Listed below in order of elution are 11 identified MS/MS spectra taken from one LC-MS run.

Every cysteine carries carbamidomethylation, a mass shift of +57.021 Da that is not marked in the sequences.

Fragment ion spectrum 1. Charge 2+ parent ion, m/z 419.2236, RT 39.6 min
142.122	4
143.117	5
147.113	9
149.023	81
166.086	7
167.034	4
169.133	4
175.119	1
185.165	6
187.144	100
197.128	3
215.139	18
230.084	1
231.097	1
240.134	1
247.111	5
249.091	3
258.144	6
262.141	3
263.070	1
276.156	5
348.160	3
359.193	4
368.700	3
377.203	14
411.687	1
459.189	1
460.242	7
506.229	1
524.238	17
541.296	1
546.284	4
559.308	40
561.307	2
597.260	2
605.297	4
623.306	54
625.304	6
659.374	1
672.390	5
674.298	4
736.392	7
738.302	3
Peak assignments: 147.11 y1 +K, 276.16 y2 +E, 377.20 y3 +T, 524.24 y4 +M[Oxidation], 623.31 y5 +V, 736.39 y6 +L, 368.70 y6^2, 215.14 b2 +TL, 258.14 y2-H2O, 359.19 y3-H2O, 460.24 y4-CH4SO, 506.23 y4-H2O, 559.31 y5-CH4SO, 605.30 y5-H2O, 672.39 y6-CH4SO, 197.13 b2-H2O, 187.14 a2, 231.10 internal-TE, 247.11 internal-VM[Oxidation], 249.09 internal-M[Oxidation]T, 348.16 internal-VM[Oxidation]T
Sequence: TLVM[Oxidation]TEK
Conf.: near certain

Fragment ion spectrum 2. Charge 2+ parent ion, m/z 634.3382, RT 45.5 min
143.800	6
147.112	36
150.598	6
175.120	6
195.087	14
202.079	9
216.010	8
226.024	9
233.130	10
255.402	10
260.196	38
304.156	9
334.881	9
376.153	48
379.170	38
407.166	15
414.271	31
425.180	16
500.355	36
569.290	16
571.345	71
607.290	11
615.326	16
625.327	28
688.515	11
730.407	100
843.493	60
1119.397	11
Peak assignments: 147.11 y1 +K, 260.20 y2 +L, 414.27 y4 +GP, 730.41 y7 +STQ, 843.49 y8 +I, 425.18 b4, 407.17 b4-H2O, 625.33 p-H2O^2, 195.09 internal-GH
Sequence: ETGHISTQGPLK
Conf.: very likely

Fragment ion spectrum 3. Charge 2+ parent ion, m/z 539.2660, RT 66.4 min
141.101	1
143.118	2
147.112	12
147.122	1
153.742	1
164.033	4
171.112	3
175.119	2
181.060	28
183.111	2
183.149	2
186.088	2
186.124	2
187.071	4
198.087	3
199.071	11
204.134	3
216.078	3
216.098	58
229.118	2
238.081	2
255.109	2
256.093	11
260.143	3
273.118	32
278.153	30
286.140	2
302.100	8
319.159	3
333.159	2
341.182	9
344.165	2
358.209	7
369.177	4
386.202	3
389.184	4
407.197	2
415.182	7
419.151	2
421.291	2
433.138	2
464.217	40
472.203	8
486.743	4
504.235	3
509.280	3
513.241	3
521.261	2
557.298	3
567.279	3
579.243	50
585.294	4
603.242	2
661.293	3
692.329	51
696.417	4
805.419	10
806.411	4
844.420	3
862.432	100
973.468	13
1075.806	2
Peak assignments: 147.11 y1 +K, 278.15 y2 +M, 407.20 y3 +E, 464.22 y4 +G, 579.24 y5 +D, 692.33 y6 +I, 862.43 y8 +GL, 216.10 b2 +SQ, 273.12 b3 +G, 386.20 b4 +L, 260.14 y2-H2O, 389.18 y3-H2O, 844.42 y8-H2O, 973.47 y9-NH3, 486.74 y9-H2O^2, 198.09 b2-H2O, 199.07 b2-NH3, 255.11 b3-H2O, 256.09 b3-NH3, 369.18 b4-NH3, 358.21 a4, 143.12 internal-GL-CO, 171.11 internal-GL, 186.09 internal-QG, 187.07 internal-GE, 229.12 internal-ID, 286.14 internal-IDG, 302.10 internal-DGE, 415.18 internal-IDGE, 433.14 internal-DGEM
Sequence: SQGLIDGEMK
Conf.: near certain

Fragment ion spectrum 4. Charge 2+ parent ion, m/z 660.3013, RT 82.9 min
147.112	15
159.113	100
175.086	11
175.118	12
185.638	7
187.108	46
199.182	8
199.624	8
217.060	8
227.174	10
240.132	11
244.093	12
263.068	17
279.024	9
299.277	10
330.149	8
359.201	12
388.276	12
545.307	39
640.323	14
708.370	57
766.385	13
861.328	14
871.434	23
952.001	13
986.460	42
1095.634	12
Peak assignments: 147.11 y1 +K, 545.31 y5, 708.37 y6 +Y, 871.43 y7 +Y, 986.46 y8 +D, 187.11 b2 +SV, 159.11 a2, 263.07 internal-M[Oxidation]D
Sequence: SVM[Oxidation]DYYNQGVK
Conf.: near certain

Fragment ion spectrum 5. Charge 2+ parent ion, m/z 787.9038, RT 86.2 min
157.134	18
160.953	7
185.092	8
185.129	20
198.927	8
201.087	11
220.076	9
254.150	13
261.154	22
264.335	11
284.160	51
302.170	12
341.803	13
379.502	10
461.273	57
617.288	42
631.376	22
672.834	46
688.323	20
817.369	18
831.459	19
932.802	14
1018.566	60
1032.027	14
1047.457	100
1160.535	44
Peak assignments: 617.29 y5, 688.32 y6 +A, 817.37 y7 +E, 1047.46 y9 +TE, 1160.54 y10 +L, 302.17 b3 +TTV, 185.09 b2-H2O, 284.16 b3-H2O, 201.09 internal-EA
Sequence: TTVLLTEEAPDETR
Conf.: very likely

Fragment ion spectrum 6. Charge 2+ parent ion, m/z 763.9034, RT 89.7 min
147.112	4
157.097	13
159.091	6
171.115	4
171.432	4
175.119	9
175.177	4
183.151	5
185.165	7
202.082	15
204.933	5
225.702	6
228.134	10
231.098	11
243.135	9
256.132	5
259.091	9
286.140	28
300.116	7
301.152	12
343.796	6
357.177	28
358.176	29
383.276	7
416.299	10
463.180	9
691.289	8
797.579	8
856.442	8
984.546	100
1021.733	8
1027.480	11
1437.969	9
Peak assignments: 147.11 y1 +K, 416.30 y3 +LR, 984.55 y9, 157.10 b2 +GV, 286.14 b3 +E, 357.18 b4 +A, 159.09 W immonium
Sequence: GVEAWPAVDADLRK
Conf.: very likely

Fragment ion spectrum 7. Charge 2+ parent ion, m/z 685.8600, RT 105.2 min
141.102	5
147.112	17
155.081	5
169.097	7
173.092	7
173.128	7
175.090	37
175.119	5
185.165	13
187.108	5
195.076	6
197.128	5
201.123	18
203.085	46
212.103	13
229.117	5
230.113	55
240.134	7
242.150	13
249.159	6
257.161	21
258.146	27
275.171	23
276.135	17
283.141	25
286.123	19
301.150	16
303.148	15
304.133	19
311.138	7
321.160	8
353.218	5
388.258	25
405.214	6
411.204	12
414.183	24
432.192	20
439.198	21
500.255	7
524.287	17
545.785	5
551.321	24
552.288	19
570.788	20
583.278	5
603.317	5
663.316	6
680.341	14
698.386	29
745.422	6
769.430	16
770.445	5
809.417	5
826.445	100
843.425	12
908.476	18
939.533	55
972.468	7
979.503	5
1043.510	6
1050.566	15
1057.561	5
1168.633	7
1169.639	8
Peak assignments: 147.11 y1 +K, 275.17 y2 +Q, 388.26 y3 +L, 551.32 y4 +Y, 698.39 y5 +F, 769.43 y6 +A, 826.45 y7 +G, 939.53 y8 +I, 1168.63 y10 +TQ, 203.09 b2 +MA, 304.13 b3 +T, 432.19 b4 +Q, 257.16 y2-H2O, 258.15 y2-NH3, 809.42 y7-NH3, 405.21 y7-NH3^2, 1050.57 y9-NH3, 286.12 b3-H2O, 414.18 b4-H2O, 175.09 a2, 276.14 a3, 155.08 internal-AT-H2O, 173.09 internal-AT, 212.10 internal-TQ-H2O, 230.11 internal-TQ, 242.15 internal-QI, 283.14 internal-ATQ-H2O, 301.15 internal-ATQ, 311.14 internal-FY, 439.20 internal-GAFY, 1169.64 y10 M+1
Sequence: MATQIGAFYLQK
Conf.: near certain

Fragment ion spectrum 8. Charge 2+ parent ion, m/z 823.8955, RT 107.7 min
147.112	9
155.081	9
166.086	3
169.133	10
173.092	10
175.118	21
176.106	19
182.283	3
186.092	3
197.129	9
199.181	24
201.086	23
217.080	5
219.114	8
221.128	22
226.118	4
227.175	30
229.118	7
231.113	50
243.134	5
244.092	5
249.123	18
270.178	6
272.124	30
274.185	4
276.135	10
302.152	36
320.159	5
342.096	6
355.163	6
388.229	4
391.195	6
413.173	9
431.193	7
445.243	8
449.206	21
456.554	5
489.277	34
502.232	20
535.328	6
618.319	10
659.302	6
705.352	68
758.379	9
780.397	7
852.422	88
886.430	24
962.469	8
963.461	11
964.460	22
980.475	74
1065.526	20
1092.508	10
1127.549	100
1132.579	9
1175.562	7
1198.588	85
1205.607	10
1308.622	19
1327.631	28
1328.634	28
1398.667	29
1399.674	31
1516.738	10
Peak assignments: 175.12 y1 +R, 274.19 y2 +V, 388.23 y3 +N, 489.28 y4 +T, 618.32 y5 +E, 705.35 y6 +S, 852.42 y7 +F, 980.48 y8 +Q, 1127.55 y9 +F, 1198.59 y10 +A, 1327.63 y11 +E, 1398.67 y12 +A, 249.12 b2 +FT, 320.16 b3 +A, 449.21 b4 +E, 962.47 y8-H2O, 963.46 y8-NH3, 231.11 b2-H2O, 302.15 b3-H2O, 431.19 b4-H2O, 502.23 b5-H2O, 221.13 a2, 155.08 internal-TA-H2O, 173.09 internal-TA, 201.09 internal-AE, 217.08 internal-SE, 219.11 internal-AF, 272.12 internal-AEA, 276.14 internal-FQ, 1328.63 y11 M+1, 1399.67 y12 M+1
Sequence: FTAEAFQFSETNVR
Conf.: near certain

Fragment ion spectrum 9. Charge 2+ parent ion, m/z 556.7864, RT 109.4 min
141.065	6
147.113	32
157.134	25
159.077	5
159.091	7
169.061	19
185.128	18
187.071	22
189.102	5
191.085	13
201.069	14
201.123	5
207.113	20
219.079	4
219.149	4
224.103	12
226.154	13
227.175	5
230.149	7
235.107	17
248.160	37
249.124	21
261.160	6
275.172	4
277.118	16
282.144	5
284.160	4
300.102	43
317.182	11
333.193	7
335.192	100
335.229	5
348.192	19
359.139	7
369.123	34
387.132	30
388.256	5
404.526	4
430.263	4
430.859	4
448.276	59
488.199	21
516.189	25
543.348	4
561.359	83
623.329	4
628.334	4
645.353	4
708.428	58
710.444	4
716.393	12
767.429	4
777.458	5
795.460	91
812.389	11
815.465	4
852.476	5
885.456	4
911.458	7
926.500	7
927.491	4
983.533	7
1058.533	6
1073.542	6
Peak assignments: 147.11 y1 +K, 248.16 y2 +T, 335.19 y3 +S, 448.28 y4 +L, 561.36 y5 +L, 708.43 y6 +F, 795.46 y7 +S, 926.50 y8 +M, 187.07 b2 +EG, 230.15 y2-H2O, 317.18 y3-H2O, 430.26 y4-H2O, 543.35 y5-H2O, 169.06 b2-H2O, 300.10 b3-H2O, 387.13 b4-H2O, 159.08 a2, 191.09 internal-MS-CO, 201.07 internal-MS-H2O, 201.12 internal-LS, 207.11 internal-SF-CO, 219.08 internal-MS, 227.18 internal-LL, 235.11 internal-SF, 261.16 internal-FL, 348.19 internal-SFL
Sequence: EGMSFLLSTK
Conf.: near certain

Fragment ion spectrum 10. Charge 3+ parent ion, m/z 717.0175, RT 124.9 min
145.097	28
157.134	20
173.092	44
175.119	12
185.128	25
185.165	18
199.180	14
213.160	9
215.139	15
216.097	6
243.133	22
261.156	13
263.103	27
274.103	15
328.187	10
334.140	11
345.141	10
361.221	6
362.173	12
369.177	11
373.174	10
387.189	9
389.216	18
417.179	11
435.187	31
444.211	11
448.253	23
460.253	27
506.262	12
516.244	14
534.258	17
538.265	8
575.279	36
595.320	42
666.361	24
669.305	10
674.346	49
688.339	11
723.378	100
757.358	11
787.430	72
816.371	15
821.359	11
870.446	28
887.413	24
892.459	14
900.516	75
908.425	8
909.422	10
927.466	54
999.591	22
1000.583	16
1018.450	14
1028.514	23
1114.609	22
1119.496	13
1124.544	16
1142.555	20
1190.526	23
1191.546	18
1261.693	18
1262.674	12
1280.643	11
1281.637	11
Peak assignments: 175.12 y1 +R, 361.22 y3 +SV, 448.25 y4 +S, 595.32 y5 +F, 666.36 y6 +A, 723.38 y7 +G, 870.45 y8 +F, 927.47 y9 +G, 1028.51 y10 +T, 1142.56 y11 +N, 185.13 b2 +IA, 688.34 b7, 908.43 b9 +YG, 1124.54 y11-H2O, 1280.64 y13-H2O, 1281.64 y13-NH3, 157.13 a2, 216.10 internal-ASG, 274.10 internal-SGE, 345.14 internal-ASGE, 373.17 internal-SGEV, 417.18 internal-GEVM
Sequence: IASGEVMYGVNTGFGAFSSVR
Conf.: near certain
Probable second peptide in the scan: TAFDVILVDAGANK [z=2] - 173.09 b2, 261.16 y2, 389.22 y4, 435.19 b4, 460.25 y5, 534.26 b5, 575.28 y6, 674.35 y7, 787.43 y8, 900.52 y9, 1114.61 y11

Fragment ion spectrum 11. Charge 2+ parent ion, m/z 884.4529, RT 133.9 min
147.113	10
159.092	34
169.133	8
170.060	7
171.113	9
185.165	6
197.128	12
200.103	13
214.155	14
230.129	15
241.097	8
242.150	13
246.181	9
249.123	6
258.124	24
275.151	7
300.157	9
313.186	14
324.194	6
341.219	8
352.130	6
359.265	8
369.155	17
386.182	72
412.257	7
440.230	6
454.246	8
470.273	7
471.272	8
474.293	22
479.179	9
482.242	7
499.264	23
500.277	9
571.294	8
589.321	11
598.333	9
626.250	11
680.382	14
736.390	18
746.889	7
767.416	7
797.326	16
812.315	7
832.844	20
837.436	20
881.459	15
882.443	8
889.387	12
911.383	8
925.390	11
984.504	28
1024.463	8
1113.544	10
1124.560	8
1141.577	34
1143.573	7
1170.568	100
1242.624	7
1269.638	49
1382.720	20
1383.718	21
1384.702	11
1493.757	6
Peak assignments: 147.11 y1 +K, 246.18 y2 +V, 359.27 y3 +I, 474.29 y4 +D, 589.32 y5 +D, 736.39 y6 +F, 837.44 y7 +T, 984.50 y8 +F, 1113.54 y9 +E, 1170.57 y10 +G, 1269.64 y11 +V, 1382.72 y12 +L, 258.12 b2 +WA, 386.18 b3 +Q, 499.26 b4 +L, 598.33 b5 +V, 1493.76 y13-NH3, 746.89 y13-H2O^2, 369.16 b3-NH3, 482.24 b4-NH3, 230.13 a2, 471.27 a4, 200.10 internal-AQ, 214.16 internal-QL-CO, 242.15 internal-QL, 249.12 internal-FT, 313.19 internal-AQL, 341.22 internal-QLV, 412.26 internal-AQLV, 479.18 internal-TFDD, 159.09 W immonium, 1383.72 y12 M+1
Sequence: WAQLVGEFTFDDIVK
Conf.: near certain

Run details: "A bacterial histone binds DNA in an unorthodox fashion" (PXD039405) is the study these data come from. The sample: organism: Bdellovibrio bacteriovorus; material: cells; extract: whole cell extract; method: Q Exactive, HCD, 120 min gradient. For digestion, trypsin was used. The fragments were produced by HCD.